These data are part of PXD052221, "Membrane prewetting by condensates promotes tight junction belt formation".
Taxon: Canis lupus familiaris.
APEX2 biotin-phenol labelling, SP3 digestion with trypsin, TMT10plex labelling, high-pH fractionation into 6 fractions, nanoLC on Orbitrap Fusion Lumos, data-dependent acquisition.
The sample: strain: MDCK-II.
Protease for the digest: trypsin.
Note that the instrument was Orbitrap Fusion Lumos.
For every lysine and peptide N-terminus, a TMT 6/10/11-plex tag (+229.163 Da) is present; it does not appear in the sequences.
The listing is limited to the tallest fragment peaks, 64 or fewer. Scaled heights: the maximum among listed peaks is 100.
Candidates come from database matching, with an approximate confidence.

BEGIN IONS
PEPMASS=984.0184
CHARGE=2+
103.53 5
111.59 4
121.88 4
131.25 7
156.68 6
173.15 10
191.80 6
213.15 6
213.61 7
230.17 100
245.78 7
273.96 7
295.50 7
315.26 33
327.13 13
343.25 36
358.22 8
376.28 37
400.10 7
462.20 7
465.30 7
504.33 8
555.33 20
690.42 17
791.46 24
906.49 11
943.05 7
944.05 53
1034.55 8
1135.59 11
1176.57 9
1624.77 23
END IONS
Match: LPDNYTQDTWQK - 99%
Theoretical neutral mass: 1966.0202 Da | Explained intensity: 68% | Bonds covered: 9 of 11 | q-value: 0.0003 | Observed mass: 1966.022 Da | Order not shown by the fragments: P2-D3, N4-Y5
Fragment annotation:
230.17: tag ion
315.26: a1+
327.13: PDN internal
343.25: b1+
376.28: y1+
504.33: y2+
555.33: b3+
690.42: y3+
791.46: y4+
906.49: y5+
1034.55: y6+
1135.59: y7+
1176.57: b8+
1624.77: y11+